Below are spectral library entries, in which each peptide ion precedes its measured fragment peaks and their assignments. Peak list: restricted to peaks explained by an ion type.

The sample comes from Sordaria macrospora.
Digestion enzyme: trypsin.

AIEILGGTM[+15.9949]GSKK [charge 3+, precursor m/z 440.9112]
129.1024 ... 128 "y1-H2O"
130.0864 ... 18 "y1-NH3"
143.1180 ... 45 "internal-LG-CO"
147.1126 ... 58 "y1"
157.1335 ... 1000 "a2"
171.1130 ... 39 "internal-LG"
185.1284 ... 274 "b2"
199.1808 ... 101 "internal-IL-CO"
215.1389 ... 483 "internal-IE-CO"
225.1239 ... 52 "internal-IE-H2O"
227.1751 ... 45 "internal-IL"
243.1334 ... 247 "internal-IE"
314.1698 ... 78 "b3"
338.2079 ... 28 "internal-IEI-H2O"
356.2200 ... 18 "internal-IEI"
359.1982 ... 49 "y8-CH4SO++"
362.6880 ... 27 "y7++"
382.1918 ... 53 "y8-H2O++"
391.1957 ... 167 "y8++"
415.7395 ... 58 "y9-CH4SO++"
419.2607 ... 59 "y4"
438.7336 ... 24 "y9-H2O++"
447.7393 ... 215 "y9++"
504.2805 ... 50 "y10++"
566.2949 ... 46 "y5"
568.8022 ... 88 "y11++"
660.3656 ... 40 "y7-CH4SO"
667.3479 ... 34 "y6"
717.3900 ... 303 "y8-CH4SO"
724.3657 ... 115 "y7"
763.3782 ... 43 "y8-H2O"
781.3865 ... 579 "y8"
830.4746 ... 180 "y9-CH4SO"
894.4706 ... 373 "y9"
1118.5912 ... 207 "y11-H2O"
Probability correct: 0.99

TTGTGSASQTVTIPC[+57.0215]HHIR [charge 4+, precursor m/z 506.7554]
159.0763 ... 30 "internal-TG"
173.1282 ... 54 "internal-TV-CO"
185.0922 ... 15 "b2-H2O"
187.1438 ... 77 "internal-TI-CO"
198.0869 ... 25 "internal-SQ-H2O"
201.1230 ... 37 "internal-TV"
203.1024 ... 57 "b2"
215.1396 ... 13 "internal-TI"
216.0972 ... 25 "internal-SQ"
284.1602 ... 36 "internal-TVT-H2O"
288.2026 ... 19 "y2"
302.1708 ... 31 "internal-TVT"
425.2611 ... 39 "y3"
558.2505 ... 30 "b7-H2O"
562.3197 ... 63 "y4"
608.3192 ... 15 "y10-H2O++"
645.2853 ... 28 "b8-H2O"
722.3514 ... 37 "y5"
773.3486 ... 14 "b9-H2O"
802.3739 ... 16 "y6-NH3"
819.4038 ... 1000 "y6"
932.4868 ... 78 "y7"
1033.5386 ... 153 "y8"
1132.6040 ... 53 "y9"
1233.6484 ... 57 "y10"
1430.7303 ... 23 "y12-H2O"
Probability correct: 0.99

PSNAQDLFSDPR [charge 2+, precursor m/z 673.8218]
120.0807 ... 15 "Imm-F"
157.0970 ... 40 "a2"
158.0921 ... 14 "y1-NH3"
167.0810 ... 12 "b2-H2O"
175.1189 ... 91 "y1"
185.0916 ... 38 "b2"
254.1596 ... 14 "y2-H2O"
255.1448 ... 37 "y2-NH3"
272.1711 ... 1000 "y2"
273.1193 ... 12 "internal-SNA"
281.1240 ... 35 "b3-H2O"
299.1343 ... 63 "b3"
342.1772 ... 19 "a4"
370.1713 ... 56 "b4"
387.1966 ... 18 "y3"
498.2286 ... 42 "b5"
595.2450 ... 15 "b6-H2O"
596.2311 ... 20 "b6-NH3"
613.2579 ... 61 "b6"
621.2953 ... 37 "y5"
698.3445 ... 15 "a7"
709.3109 ... 21 "b7-NH3"
726.3383 ... 20 "b7"
734.3835 ... 46 "y6"
849.4055 ... 61 "y7"
856.3687 ... 16 "b8-NH3"
873.3977 ... 15 "b8"
960.4294 ... 22 "b9"
977.4641 ... 50 "y8"
1048.5105 ... 41 "y9"
1058.4369 ... 18 "b10-NH3"
1075.4696 ... 69 "b10"
1162.5494 ... 38 "y10"
1249.5721 ... 46 "y11"
Probability correct: 0.99